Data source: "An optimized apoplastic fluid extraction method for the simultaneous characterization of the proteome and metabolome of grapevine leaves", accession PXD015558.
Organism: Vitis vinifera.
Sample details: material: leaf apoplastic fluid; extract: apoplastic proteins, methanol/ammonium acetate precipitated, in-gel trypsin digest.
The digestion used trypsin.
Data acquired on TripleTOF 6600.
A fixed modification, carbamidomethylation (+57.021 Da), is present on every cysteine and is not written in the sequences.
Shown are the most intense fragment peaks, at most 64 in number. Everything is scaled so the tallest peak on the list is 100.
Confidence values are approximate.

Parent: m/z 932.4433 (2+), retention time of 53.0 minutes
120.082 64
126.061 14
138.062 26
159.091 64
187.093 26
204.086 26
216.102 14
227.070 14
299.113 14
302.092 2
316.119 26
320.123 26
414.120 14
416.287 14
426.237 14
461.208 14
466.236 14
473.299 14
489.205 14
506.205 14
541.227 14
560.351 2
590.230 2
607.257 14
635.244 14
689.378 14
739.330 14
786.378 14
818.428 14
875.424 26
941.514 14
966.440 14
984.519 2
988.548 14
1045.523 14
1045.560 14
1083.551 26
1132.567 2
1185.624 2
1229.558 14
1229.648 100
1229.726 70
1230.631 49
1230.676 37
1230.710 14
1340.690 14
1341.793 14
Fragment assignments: 416.29 = y4 | 473.30 = y5 +G | 560.35 = y6 +S | 689.38 = y7 +E | 818.43 = y8 +E | 875.42 = y9 +G | 988.55 = y10 +L | 1045.56 = y11 +G | 1132.57 = y12 +S | 1229.65 = y13 +P | 320.12 = b3 +DGF | 506.21 = b4 +W | 635.24 = b5 +E | 1340.69 = y14-H2O | 607.26 = a5 | 316.12 = GEE internal | 120.08 = imm F | 159.09 = imm W | 1230.63 = y13 isotope
Plausible peptides:
#1 DGFWEPSGLGEESGLGVK [99%]
Chemical formula: C83H122N20O29
Calculated mass: 1862.8687 Da
Mass error: +1.8 ppm
Bonds covered: 12 of 17
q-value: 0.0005
Neutral mass: 1862.872 Da
Stretches of unproven order: D1-F3, L15-K18